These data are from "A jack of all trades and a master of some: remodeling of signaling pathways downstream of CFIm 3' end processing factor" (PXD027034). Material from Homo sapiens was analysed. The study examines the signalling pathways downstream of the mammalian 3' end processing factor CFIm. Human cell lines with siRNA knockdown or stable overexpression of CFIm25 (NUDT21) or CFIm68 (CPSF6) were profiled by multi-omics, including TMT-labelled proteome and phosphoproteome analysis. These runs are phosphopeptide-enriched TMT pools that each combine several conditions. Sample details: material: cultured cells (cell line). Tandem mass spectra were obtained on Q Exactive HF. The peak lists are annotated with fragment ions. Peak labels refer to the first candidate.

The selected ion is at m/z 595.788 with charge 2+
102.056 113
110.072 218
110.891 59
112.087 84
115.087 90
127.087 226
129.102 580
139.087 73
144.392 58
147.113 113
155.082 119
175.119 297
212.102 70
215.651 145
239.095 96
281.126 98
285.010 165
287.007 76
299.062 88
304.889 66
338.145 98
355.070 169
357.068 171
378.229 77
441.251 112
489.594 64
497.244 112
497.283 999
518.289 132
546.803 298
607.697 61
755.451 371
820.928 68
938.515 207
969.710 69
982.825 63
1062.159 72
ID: no confident match
Measured neutral mass: 1189.561 Da